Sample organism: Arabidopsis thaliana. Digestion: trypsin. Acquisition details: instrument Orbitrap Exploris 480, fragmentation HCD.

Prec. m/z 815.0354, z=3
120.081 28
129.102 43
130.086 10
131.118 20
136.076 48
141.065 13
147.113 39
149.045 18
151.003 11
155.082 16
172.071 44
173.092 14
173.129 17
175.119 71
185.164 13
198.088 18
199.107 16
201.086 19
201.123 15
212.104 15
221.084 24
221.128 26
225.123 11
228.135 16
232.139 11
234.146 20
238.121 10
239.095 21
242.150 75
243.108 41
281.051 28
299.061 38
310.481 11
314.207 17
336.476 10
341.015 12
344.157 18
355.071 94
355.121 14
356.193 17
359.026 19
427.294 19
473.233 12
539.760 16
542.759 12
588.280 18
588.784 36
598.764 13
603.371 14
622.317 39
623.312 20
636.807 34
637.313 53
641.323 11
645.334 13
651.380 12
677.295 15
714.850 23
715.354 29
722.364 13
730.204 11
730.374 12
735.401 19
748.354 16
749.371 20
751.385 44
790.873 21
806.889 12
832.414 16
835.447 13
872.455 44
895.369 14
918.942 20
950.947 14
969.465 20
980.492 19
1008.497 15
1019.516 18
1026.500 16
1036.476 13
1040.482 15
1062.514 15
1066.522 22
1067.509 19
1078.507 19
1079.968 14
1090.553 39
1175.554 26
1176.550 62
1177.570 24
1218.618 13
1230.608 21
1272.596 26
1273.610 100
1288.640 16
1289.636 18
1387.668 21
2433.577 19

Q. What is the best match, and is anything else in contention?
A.
  GNAEATGDFSGM(ox)AQAFHISSTTAR	99%

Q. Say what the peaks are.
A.
| m/z | ion |
|---|---|
| 120.08 | Imm-F |
| 172.07 | b2 |
| 175.12 | y1 |
| 243.11 | b3 |
| 355.12 | b4-NH3 |
| 622.32 | y6 |
| 645.33 | y12(2+) |
| 735.40 | y7 |
| 790.87 | y15(2+) |
| 872.46 | y8 |
| 1019.52 | y9 |
| 1036.48 | y20(2+) |
| 1090.55 | y10 |
| 1218.62 | y11 |
| 1289.64 | y12 |

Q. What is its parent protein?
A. Inorganic phosphate transporter 2-1, chloroplastic (PHT2-1, Q38954), residues 103 to 126 (shared; other genes: 3).

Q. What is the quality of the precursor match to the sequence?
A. Since the calculated m/z is 815.0363, the error works out to -1.1 ppm.

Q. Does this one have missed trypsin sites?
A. Zero.